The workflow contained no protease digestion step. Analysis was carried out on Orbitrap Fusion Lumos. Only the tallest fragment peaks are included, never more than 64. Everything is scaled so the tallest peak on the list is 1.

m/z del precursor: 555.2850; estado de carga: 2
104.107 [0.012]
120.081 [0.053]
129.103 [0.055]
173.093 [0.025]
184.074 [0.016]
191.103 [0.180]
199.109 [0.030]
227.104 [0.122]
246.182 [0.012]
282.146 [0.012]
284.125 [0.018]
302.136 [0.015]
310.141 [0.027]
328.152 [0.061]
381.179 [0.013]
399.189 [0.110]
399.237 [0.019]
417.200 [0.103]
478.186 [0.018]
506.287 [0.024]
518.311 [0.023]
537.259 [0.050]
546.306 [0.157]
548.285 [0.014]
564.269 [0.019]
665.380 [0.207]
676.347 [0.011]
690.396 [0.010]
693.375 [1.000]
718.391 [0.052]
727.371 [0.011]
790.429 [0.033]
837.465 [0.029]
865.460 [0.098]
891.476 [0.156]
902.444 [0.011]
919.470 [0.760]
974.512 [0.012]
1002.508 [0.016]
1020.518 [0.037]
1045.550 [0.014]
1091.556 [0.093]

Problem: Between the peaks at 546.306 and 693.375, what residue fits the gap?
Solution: A residue mass of 147.068, that of phenylalanine (F), matches the observed gap of 147.069.

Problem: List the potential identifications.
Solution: REIFFPETA
Assignment confidence: 99%
Lower-ranked matches: -

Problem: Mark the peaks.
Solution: 191.103 (y2), 417.200 (y4), 564.269 (y5), 399.237 (b3), 546.306 (b4), 693.375 (b5), 790.429 (b6), 919.470 (b7), 1020.518 (b8), 173.093 (y2-H2O), 302.136 (y3-H2O), 399.189 (y4-H2O), 676.347 (b5-NH3), 902.444 (b7-NH3), 1002.508 (b8-H2O), 518.311 (a4), 665.380 (a5), 891.476 (a7), 199.109 (internal PE-CO), 227.104 (internal PE), 310.141 (internal PET-H2O), 328.152 (internal PET), 120.081 (imm. F)

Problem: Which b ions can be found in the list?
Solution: b3, b4, b5, b6, b7 and b8.

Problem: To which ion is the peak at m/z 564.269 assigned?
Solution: It is y5 at m/z 564.269: the last 5 residues (FPETA), charge 1+.

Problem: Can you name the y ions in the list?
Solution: y2, y4 and y5.